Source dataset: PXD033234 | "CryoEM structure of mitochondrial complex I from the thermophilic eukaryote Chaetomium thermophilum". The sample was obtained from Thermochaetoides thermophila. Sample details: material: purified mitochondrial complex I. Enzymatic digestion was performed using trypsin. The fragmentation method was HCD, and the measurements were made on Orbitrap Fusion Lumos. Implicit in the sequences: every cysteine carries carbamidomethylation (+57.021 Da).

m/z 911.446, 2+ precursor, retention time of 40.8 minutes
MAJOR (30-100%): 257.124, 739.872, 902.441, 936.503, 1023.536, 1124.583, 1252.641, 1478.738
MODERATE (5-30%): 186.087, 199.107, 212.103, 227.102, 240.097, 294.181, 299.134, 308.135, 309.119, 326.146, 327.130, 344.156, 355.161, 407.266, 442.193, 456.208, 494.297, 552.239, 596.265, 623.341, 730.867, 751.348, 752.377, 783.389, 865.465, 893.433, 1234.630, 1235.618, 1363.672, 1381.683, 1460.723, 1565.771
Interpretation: QGASPEQTSALEESLFK
Assignment confidence: 0.99
Mods: none; Elemental formula: C78H124N20O30; Calculated mass: 1820.8792 Da; Matched intensity: 92%; Bonds covered: 14 of 16; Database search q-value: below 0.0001; Source protein: GOLD domain-containing protein (CTHT_0061170, G0SF86); Location: 127-143; Species: Chaetomium thermophilum; Neutral mass: 1820.877 Da
Assignments:
b2: 186.087
internal PE-CO: 199.107
internal PE: 227.102
b3-NH3: 240.097
b3: 257.124
y2: 294.181
b4-H2O: 326.146
b4-NH3: 327.130
b4: 344.156
internal PEQ: 355.161
y3: 407.266
internal SPEQ: 442.193
internal PEQT: 456.208
y4: 494.297
b6-H2O: 552.239
y5: 623.341
y13-H2O++: 730.867
y13++: 739.872
y6: 752.377
y14++: 783.389
y7: 865.465
precursor-H2O++: 902.441
y8: 936.503
y9: 1023.536
y10: 1124.583
y11-H2O: 1234.630
y11-NH3: 1235.618
y11: 1252.641
y12-H2O: 1363.672
y12: 1381.683
y13-H2O: 1460.723
y13: 1478.738
y14: 1565.771